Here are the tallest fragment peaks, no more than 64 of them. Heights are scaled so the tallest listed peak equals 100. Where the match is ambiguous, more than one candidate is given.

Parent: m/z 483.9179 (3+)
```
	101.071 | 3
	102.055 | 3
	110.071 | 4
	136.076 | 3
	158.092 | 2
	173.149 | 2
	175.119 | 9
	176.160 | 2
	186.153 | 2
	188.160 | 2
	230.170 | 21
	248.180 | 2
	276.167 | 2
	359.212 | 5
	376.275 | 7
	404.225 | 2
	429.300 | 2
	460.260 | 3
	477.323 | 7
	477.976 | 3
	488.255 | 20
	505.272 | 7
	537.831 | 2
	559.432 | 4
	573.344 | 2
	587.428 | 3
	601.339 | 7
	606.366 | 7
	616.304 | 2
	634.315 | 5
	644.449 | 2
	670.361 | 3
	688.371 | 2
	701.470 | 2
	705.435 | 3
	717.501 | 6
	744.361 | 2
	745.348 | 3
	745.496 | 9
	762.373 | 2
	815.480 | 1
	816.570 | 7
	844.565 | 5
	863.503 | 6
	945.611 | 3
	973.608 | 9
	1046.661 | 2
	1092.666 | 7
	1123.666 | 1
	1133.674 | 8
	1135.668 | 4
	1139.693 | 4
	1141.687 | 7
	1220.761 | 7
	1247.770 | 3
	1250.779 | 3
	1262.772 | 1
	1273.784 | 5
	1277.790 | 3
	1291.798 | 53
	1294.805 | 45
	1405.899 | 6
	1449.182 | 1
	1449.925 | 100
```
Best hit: (+229.16)-EELSQETQTR, probability 99%
Molecular formula: C56[13C]4H101N16[15N]O24
Intensity explained: 22%
Bond coverage: 9 of 9
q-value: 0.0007
Source protein: Envoplakin (EVPL, Q92817)
Residues: 1669-1678
Precursor neutral mass: 1448.732 Da
Residues whose order the peaks leave open: none
Interpreted peaks: 101.071 = imm. Q | 102.055 = imm. E | 158.092 = y1-NH3 | 175.119 = y1 | 230.170 = intact tag | 276.167 = y2 | 359.212 = b1 | 404.225 = y3 | 460.260 = a2 | 488.255 = b2 | 505.272 = y4 | 573.344 = a3 | 601.339 = b3 | 616.304 = y5-H2O | 634.315 = y5 | 670.361 = b4-H2O | 688.371 = b4 | 744.361 = y6-H2O | 745.348 = y6-NH3 | 762.373 = y6

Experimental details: Species sampled: Homo sapiens. The sample: material: esophageal biopsy; multiplexed: Barrett's esophagus, paired adjacent normal and non-Barrett's control biopsies. Peptides were generated by digestion with trypsin. The peptides were measured on Q Exactive HF-X. The peak lists were processed by MaxQuant, which moves fragments of known charge to their 1+ m/z.